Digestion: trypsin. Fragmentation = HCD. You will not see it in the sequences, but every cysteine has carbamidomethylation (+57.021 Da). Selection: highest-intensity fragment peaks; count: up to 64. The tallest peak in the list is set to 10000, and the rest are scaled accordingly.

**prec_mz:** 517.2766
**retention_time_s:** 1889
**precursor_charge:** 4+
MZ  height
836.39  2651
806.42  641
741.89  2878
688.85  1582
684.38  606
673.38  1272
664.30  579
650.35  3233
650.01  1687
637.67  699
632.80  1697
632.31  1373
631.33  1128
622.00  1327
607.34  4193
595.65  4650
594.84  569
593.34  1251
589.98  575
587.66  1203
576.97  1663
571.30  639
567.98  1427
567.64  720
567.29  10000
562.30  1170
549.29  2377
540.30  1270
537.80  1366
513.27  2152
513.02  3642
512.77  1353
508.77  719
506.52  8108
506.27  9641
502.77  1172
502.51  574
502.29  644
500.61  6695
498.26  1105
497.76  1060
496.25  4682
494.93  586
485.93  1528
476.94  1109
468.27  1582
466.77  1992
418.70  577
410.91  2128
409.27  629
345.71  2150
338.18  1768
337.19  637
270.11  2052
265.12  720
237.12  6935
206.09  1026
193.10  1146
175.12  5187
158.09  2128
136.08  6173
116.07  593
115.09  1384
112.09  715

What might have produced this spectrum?
TYRLRLEAARPGDAGTYR, 0.99

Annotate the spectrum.
immonium R-NH3 (112.09) | immonium Y (136.08) | y1-NH3 (158.09) | y1 (175.12) | a2 (237.12) | b2 (265.12) | int(PGD) (270.11) | b5-NH3++ (337.19) | y2 (338.18) | b5++ (345.71) | b10+++ (410.91) | y8++ (418.70) | b7++ (466.77) | y4 (496.25) | b13+++ (500.61) | b8++ (502.29) | precursor-H2O++++ (512.77) | precursor-NH3++++ (513.02) | precursor-NH3++++ isotope (513.27) | b9++ (537.80) | y15+++ (549.29) | y5 (567.29) | b16+++ (576.97) | b10-NH3++ (607.34) | b17+++ (631.33) | y12++ (632.31) | y6-H2O (664.30) | b5-NH3 (673.38) | b12-NH3++ (684.38) | y13++ (688.85) | b13-NH3++ (741.89) | y8 (836.39)

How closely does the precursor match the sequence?
That is an error of -2.1 ppm, since the calculated m/z is 517.2777.

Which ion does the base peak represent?
Peak at m/z 567.29, assigned y5: the last 5 residues (AGTYR), charge 1+.